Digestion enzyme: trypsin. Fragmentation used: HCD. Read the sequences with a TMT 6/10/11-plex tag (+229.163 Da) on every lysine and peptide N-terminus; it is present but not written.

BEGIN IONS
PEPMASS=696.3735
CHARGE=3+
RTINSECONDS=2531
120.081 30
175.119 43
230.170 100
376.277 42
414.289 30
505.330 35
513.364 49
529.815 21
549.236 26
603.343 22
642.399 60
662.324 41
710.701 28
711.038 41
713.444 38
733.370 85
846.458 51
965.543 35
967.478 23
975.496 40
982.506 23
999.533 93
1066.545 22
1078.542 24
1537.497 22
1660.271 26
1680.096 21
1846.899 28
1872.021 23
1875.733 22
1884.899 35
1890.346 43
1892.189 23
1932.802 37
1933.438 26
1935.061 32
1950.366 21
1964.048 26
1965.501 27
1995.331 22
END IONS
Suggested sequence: ALVEANGDIELAIENMR 0.99
Modifications: only the fixed ones
Share of listed intensity explained: 47%
Bonds covered: 11 of 16
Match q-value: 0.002
Observed mass: 2086.099 Da
Stretches of unproven order: A1-L2, N6-D8, E14-M16
Peak annotations: 175.119 -> y1; 230.170 -> tag ion; 414.289 -> b2; 513.364 -> b3; 549.236 -> y4; 642.399 -> b4; 662.324 -> y5; 713.444 -> b5; 733.370 -> y6; 846.458 -> y7; 975.496 -> y8; 982.506 -> b8-17; 999.533 -> b8